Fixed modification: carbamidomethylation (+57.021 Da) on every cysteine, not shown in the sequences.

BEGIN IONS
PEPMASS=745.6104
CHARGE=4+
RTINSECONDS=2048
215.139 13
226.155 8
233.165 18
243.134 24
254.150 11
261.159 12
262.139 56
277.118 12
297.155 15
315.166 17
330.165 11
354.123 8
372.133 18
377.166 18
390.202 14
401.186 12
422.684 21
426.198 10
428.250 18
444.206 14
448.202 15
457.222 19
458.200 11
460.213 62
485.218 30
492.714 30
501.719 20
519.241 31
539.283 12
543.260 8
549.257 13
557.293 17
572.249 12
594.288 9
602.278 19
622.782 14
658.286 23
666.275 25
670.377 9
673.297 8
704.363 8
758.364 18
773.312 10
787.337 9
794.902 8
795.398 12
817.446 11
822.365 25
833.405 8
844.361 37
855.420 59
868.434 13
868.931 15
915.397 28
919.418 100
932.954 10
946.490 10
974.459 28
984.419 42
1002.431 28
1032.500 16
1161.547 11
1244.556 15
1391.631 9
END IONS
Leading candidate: M[+15.9949]SHISTGGGASLEFLEGKELPGVM[+15.9949]AADDK
How sure: 99%
Mods: oxidation on M1 and oxidation on M24 | Molecular formula: C126H203N33O46S2 | Calculated monoisotopic mass: 2978.4001 Da | Precursor error: +4.1 ppm | Bonds covered: 20 of 28 | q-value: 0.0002 | Source protein: Phosphoglycerate kinase (pgk, C7GDN2) | Observed mass: 2978.412 Da | Order not fixed by the main ion series: M1-H3, L15-K18, G22-V23, D28-K29
Assigned peaks: y2 = 262.139, y3 = 377.166, y4 = 448.202, y5 = 519.241, y6 = 666.275, y8 = 822.365, y9 = 919.418, y9++ = 460.213, y10 = 1032.500, y11 = 1161.547, y15++ = 794.902, y16++ = 868.434, y17++ = 932.954, b3 = 372.133, b4 = 485.218, b5 = 572.249, b6 = 673.297, b8 = 787.337, b9 = 844.361, b9++ = 422.684, b10 = 915.397, b10++ = 458.200, b11 = 1002.431, b11++ = 501.719, b13 = 1244.556, b13++ = 622.782, b14 = 1391.631, b19++ = 974.459, y6-CH4SO = 602.278, y8-CH4SO = 758.364, y9-CH4SO = 855.420, b3-H2O = 354.123, b11-H2O = 984.419, b11-H2O++ = 492.714, b12-H2O++ = 549.257, a4 = 457.222, internal LE-CO = 215.139, internal FL-CO = 233.165, internal LE = 243.134, internal PGV = 254.150, internal FL = 261.159, internal EF = 277.118, internal EGK-H2O = 297.155, internal EGK = 315.166, internal SLE = 330.165, internal LEF = 390.202, internal PGVM[+15.9949] = 401.186, internal LEGK = 428.250, internal EGKE = 444.206, internal PGVM[+15.9949]AA = 543.260, y15++ iso1 = 795.398, y16++ iso1 = 868.931

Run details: Source species: Roseburia intestinalis L1-82. Recorded for this sample: strain: L1-82; genome: PRJNA30005; medium: YCFA with 0.5% acetylated galactoglucomannan; time: mid-exponential phase. The digest was prepared with trypsin. Mass spectrometer Q Exactive, fragmentation HCD.